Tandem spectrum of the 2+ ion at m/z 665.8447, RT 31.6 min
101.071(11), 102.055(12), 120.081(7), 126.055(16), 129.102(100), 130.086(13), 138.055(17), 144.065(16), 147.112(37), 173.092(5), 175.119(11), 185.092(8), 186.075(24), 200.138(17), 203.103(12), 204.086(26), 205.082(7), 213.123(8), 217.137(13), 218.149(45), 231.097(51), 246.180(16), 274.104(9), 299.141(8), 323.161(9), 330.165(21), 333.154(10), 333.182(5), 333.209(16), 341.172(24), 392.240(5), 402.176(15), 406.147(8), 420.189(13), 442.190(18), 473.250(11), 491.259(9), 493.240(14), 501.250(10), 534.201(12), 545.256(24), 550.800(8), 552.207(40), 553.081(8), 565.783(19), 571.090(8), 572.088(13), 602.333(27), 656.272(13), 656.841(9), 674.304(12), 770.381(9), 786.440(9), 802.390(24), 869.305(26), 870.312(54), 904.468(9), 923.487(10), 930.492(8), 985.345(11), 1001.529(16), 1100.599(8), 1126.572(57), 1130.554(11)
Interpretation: TEVAKKEPDDAK
Conf.: 0.99
PTMs: none; Chemical formula: C56H95N15O22; Bond coverage: 9 of 11; Observed mass: 1329.675 Da
What each peak is:
101.071(11) <n/a>, 102.055(12) <E immonium>, 120.081(7) <n/a>, 126.055(16) <n/a>, 129.102(100) <y1-18>, 130.086(13) <y1-17>, 138.055(17) <n/a>, 144.065(16) <n/a>, 147.112(37) <y1>, 173.092(5) <n/a>, 175.119(11) <n/a>, 185.092(8) <n/a>, 186.075(24) <n/a>, 200.138(17) <y2-18>, 203.103(12) <a2>, 204.086(26) <n/a>, 205.082(7) <n/a>, 213.123(8) <n/a>, 217.137(13) <n/a>, 218.149(45) <y2>, 231.097(51) <b2>, 246.180(16) <n/a>, 274.104(9) <n/a>, 299.141(8) <n/a>, 323.161(9) <n/a>, 330.165(21) <b3>, 333.154(10) <n/a>, 333.182(5) <y3>, 333.209(16) <n/a>, 341.172(24) <n/a>, 392.240(5) <n/a>, 402.176(15) <n/a>, 406.147(8) <n/a>, 420.189(13) <n/a>, 442.190(18) <n/a>, 473.250(11) <n/a>, 491.259(9) <n/a>, 493.240(14) <n/a>, 501.250(10) <n/a>, 534.201(12) <n/a>, 545.256(24) <y5>, 550.800(8) <y10^2+>, 552.207(40) <n/a>, 553.081(8) <n/a>, 565.783(19) <n/a>, 571.090(8) <n/a>, 572.088(13) <n/a>, 602.333(27) <n/a>, 656.272(13) <n/a>, 656.841(9) <prec-18^2+>, 674.304(12) <y6>, 770.381(9) <n/a>, 786.440(9) <b7>, 802.390(24) <y7>, 869.305(26) <n/a>, 870.312(54) <n/a>, 904.468(9) <n/a>, 923.487(10) <n/a>, 930.492(8) <y8>, 985.345(11) <n/a>, 1001.529(16) <y9>, 1100.599(8) <y10>, 1126.572(57) <n/a>, 1130.554(11) <n/a>

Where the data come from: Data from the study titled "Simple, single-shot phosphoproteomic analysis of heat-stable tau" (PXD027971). Organisms in this study: Macaca mulatta and Rattus norvegicus. Sample conditions: material: dorsolateral prefrontal cortex; time: 28.6 years of age; age group: aged; extract: heat-stable fraction, total lysate (unenriched). Proteins were cut into peptides with trypsin. Instrument: Q Exactive.